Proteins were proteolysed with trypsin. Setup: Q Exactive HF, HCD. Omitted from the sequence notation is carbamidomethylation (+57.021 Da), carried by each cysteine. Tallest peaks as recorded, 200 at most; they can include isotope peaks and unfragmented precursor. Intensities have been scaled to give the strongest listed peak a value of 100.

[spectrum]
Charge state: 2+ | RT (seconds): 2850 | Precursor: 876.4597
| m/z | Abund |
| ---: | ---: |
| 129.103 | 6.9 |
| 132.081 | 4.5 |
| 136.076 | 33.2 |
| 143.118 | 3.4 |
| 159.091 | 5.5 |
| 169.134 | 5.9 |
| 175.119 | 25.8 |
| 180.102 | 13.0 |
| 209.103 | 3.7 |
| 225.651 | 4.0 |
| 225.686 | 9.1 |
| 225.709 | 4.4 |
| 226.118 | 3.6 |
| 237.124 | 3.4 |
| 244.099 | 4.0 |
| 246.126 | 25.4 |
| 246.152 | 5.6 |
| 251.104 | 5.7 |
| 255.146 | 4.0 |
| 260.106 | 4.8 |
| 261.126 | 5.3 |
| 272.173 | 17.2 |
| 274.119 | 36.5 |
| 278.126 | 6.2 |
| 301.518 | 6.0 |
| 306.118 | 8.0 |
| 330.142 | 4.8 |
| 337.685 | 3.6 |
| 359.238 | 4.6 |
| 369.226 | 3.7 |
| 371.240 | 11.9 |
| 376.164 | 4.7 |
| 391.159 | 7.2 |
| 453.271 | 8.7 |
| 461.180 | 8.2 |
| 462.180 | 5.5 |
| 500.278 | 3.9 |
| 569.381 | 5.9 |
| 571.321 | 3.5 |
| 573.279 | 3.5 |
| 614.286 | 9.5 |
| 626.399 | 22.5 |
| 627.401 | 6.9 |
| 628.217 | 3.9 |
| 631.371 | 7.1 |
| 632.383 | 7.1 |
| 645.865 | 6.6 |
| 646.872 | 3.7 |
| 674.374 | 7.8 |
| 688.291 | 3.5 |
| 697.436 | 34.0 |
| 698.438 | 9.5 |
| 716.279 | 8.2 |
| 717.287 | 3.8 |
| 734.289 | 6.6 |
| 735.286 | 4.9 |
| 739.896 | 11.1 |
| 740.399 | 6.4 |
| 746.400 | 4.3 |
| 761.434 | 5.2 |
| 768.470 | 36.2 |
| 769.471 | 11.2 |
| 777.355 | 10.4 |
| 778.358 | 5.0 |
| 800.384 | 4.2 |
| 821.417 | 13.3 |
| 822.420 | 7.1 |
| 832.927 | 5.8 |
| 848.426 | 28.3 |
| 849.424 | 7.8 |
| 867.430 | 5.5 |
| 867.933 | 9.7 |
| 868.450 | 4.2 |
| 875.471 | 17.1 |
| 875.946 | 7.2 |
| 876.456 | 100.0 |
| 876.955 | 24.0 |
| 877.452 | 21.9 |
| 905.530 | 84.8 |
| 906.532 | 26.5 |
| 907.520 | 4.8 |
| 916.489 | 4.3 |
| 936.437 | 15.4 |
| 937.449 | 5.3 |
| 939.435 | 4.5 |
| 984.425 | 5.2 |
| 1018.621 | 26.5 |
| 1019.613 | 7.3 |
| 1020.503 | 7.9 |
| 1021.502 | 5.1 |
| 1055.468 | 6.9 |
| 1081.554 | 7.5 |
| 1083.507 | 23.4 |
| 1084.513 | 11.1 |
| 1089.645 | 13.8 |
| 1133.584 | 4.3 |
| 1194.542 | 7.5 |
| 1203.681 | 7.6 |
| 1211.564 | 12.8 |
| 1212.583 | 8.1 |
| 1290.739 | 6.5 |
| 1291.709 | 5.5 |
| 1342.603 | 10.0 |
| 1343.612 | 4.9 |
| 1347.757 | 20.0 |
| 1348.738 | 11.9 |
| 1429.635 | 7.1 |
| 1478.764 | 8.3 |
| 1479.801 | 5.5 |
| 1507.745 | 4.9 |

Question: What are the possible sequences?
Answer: SWMGSNAIHAAGPILAR
Estimated confidence: firm
Other candidates: none found

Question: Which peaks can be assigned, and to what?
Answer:
- 876.456: precursor++
- 905.530: y9+
- 274.119: b2+
- 768.470: y8+
- 697.436: y7+
- 1018.621: y10+
- 906.532: y9+ M+1
- 175.119: y1+
- 246.126: a2+
- 876.955: precursor++ M+1
- 626.399: y6+
- 877.452: precursor++ M+2
- 1347.757: y14+
- 1089.645: y11+
- 769.471: y8+ M+1
- 739.896: y15++
- 867.933: precursor-NH3++
- 698.438: y7+ M+1
- 453.271: y9++
- 1478.764: y15+
- 716.279: b7-H2O+
- 674.374: y14++
- 1203.681: y12+
- 1055.468: b10+
- 627.401: y6+ M+1
- 734.289: b7+
- 645.865: y13++
- 1290.739: y13+
- 740.399: y15++ M+1
- 569.381: y5+
- 832.927: y16++
- 246.152: y2+
- 462.180: internal WMGS
- 867.430: precursor-H2O++
- 159.091: imm. W
- 984.425: b9+
- 330.142: internal GSNA
- 359.238: y3+
- 717.287: b7-H2O+ M+1
- 209.103: internal HA
- 226.118: internal AGP
Likely co-fragmented peptide: ASYSMQFDSYAEVPR (2+, m/z 875.89): y2+ 272.173, y3+ 371.240, y4+ 500.278, y5+ 571.321, y7+ 821.417, y8+ 936.437, y9+ 1083.507, y10+ 1211.564, y11+ 1342.603, y12+ 1429.635